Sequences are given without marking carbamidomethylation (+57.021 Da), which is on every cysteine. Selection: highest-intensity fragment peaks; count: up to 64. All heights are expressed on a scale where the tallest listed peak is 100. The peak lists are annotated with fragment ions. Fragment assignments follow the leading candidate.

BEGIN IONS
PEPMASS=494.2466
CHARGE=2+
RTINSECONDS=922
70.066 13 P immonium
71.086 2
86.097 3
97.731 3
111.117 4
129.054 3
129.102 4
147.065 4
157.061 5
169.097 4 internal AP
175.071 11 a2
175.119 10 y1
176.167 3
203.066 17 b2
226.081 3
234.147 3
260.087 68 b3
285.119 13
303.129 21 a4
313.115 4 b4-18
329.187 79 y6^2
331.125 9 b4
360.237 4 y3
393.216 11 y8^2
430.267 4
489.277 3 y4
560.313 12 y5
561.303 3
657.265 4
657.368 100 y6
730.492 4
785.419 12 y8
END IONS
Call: SDGAPAEGKR
Match probability: 99%
Share of listed intensity explained: 85% | Cleavages seen: 7 of 9 | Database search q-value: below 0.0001 | Protein match: THO complex subunit 5 (THOC5, Q13769) | Location: 16-25 | Organism: Homo sapiens | Neutral mass: 986.479 Da | Order taken from the database: S1-D2, G8-K9

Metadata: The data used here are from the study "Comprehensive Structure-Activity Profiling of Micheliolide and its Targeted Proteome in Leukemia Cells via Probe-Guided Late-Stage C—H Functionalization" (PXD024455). Material from Homo sapiens was analysed. Peptides were produced with trypsin as the protease. Instrument = Q Exactive Plus; fragmentation = HCD.